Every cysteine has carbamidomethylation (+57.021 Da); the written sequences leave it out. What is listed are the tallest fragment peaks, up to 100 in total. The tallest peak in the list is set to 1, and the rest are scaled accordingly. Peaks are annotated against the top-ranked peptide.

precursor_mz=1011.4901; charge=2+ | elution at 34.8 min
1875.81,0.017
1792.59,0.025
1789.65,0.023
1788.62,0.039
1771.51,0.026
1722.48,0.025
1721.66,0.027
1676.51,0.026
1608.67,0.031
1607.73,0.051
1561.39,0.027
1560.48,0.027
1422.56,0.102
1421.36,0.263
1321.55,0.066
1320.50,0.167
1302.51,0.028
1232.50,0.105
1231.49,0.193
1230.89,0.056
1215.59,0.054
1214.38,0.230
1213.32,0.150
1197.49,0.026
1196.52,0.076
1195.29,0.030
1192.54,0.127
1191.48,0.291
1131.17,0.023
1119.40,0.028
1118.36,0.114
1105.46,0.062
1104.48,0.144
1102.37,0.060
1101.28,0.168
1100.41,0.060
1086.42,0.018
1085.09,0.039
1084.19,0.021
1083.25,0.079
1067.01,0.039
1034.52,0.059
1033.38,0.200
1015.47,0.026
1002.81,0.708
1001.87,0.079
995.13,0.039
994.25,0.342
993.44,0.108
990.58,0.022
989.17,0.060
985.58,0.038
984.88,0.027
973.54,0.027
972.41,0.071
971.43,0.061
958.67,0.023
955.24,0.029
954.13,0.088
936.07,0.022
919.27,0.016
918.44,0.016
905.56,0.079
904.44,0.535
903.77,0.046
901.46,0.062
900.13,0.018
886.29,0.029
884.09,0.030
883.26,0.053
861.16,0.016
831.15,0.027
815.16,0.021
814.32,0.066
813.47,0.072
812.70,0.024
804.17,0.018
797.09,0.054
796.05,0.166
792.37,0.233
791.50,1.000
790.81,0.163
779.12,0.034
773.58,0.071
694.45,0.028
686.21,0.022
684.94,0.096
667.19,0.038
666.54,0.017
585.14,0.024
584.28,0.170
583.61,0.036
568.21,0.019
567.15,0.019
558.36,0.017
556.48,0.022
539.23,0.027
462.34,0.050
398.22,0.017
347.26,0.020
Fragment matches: 347.26 (y3) | 791.50 (y7) | 904.44 (y8) | 1033.38 (y9) | 1104.48 (y10) | 1191.48 (y11) | 1320.50 (y12) | 1607.73 (y14) | 1721.66 (y15) | 831.15 (b7) | 1118.36 (b10) | 1231.49 (b11) | 1560.48 (b14) | 1788.62 (b16) | 886.29 (y8-H2O) | 1015.47 (y9-H2O) | 1086.42 (y10-H2O) | 1302.51 (y12-H2O) | 584.28 (b5-NH3) | 971.43 (b9-H2O) | 1100.41 (b10-H2O) | 1101.28 (b10-NH3) | 1213.32 (b11-H2O) | 1214.38 (b11-NH3) | 1002.81 (parent-H2O(2+)) | 585.14 (b5-NH3 iso1) | 792.37 (y7 iso1) | 905.56 (y8 iso1) | 1034.52 (y9 iso1) | 1102.37 (b10-NH3 iso1) | 1105.46 (y10 iso1) | 1119.40 (b10 iso1) | 1192.54 (y11 iso1) | 1232.50 (b11 iso1) | 1321.55 (y12 iso1) | 1561.39 (b14 iso1) | 1608.67 (y14 iso1) | 1722.48 (y15 iso1) | 1789.65 (b16 iso1)
Putative IDs:
* QTANWTESAELPTMDISK (firm)
Molecular formula: C86H136N22O32S
Calculated mass: 2020.9412 Da
Precursor error: +12.1 ppm
Explained intensity: 63%
Taxon: Lactiplantibacillus plantarum
Order taken from the database: Q1-A3, W5-T6, P12-M14, S17-K18

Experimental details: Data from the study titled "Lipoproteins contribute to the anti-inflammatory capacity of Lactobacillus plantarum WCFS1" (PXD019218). Sample from Lactiplantibacillus plantarum WCFS1. The sample: strain: WCFS1; material: culture supernatant proteins; medium: chemically defined medium; extract: TCA precipitation, SDS-PAGE gel slices; genotype: lgt deletion mutant; fraction: gel slice 5. Digestion of the proteins employed trypsin. Acquisition details: instrument LTQ Orbitrap, fragmentation CID. MS2 resolution: low (0.5 m/z tolerance).